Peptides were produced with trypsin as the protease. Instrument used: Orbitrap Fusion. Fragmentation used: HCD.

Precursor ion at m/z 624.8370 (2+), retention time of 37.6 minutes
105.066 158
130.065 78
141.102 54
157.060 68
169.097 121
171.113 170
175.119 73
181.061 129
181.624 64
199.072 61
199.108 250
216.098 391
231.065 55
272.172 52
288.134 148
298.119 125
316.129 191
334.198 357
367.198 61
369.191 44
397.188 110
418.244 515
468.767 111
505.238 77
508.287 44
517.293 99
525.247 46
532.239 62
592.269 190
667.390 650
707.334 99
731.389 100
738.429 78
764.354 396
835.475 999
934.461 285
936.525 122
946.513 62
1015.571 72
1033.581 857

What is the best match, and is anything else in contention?
SQPTPAPGQLPR
Confidence: 0.99

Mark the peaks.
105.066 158 none
130.065 78 none
141.102 54 int PA-CO
157.060 68 none
169.097 121 int PA
171.113 170 int PT-CO
175.119 73 y1
181.061 129 none
181.624 64 none
199.072 61 b2-NH3
199.108 250 int PT
216.098 391 b2
231.065 55 none
272.172 52 y2
288.134 148 none
298.119 125 none
316.129 191 none
334.198 357 y6²⁺
367.198 61 int PTPA
369.191 44 none
397.188 110 none
418.244 515 y8²⁺
468.767 111 y9²⁺
505.238 77 none
508.287 44 y10-H2O²⁺
517.293 99 y10²⁺
525.247 46 none
532.239 62 none
592.269 190 none
667.390 650 y6
707.334 99 none
731.389 100 none
738.429 78 y7
764.354 396 none
835.475 999 y8
934.461 285 none
936.525 122 y9
946.513 62 none
1015.571 72 y10-H2O
1033.581 857 y10

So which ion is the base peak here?
m/z: 835.475 | Ion: y8 | Description: the last 8 residues (PAPGQLPR), charge 1+

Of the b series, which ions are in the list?
b2.

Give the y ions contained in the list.
y1, y2, y6, y7, y8, y9 and y10.

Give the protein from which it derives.
Mitochondrial carnitine/acylcarnitine carrier-like protein (BOU, Q93XM7), residues 34 to 45; it is shared, with other genes numbering 2.